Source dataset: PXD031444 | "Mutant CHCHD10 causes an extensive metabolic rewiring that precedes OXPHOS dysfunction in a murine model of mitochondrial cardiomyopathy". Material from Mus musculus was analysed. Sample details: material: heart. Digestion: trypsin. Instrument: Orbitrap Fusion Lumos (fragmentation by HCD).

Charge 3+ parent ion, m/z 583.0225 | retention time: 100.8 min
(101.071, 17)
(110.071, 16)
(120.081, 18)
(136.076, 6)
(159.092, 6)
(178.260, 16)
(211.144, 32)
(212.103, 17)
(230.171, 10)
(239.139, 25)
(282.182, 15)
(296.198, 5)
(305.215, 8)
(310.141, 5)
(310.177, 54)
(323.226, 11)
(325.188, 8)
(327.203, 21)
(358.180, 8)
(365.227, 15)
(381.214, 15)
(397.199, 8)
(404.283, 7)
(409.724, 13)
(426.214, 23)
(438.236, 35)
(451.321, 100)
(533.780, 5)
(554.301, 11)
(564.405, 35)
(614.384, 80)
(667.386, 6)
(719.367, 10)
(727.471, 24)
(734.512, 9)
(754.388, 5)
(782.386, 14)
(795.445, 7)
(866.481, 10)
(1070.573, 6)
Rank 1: M[Oxidation]PIPVIQAFGILK[TMTpro] (85%); MP[Oxidation]IPVIQAFGILK[TMTpro] (10%)
Same sequence; the site is what is uncertain.
Modifications: oxidation on M1 and a TMTpro tag on K13
Molecular formula: C77[13C]7H140N16[15N]2O19S
Theoretical neutral mass: 1746.0438 Da
Mass error: +1.0 ppm
Bond coverage: 9 of 12
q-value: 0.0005
From protein: Fumarate hydratase, mitochondrial (Fh, P97807)
Location: 85-97
Taxon: Mus musculus
Observed mass: 1746.046 Da
Annotation (best match):
* 451.32 = y1
* 564.41 = y2
* 120.08 = imm. F
* 101.07 = imm. Q
* 554.30 = b5
* 866.48 = b8
* 734.51 = y4
* 305.22 = tag ion
* 358.18 = b3
* 795.45 = b7
* 667.39 = b6
* 1070.57 = b10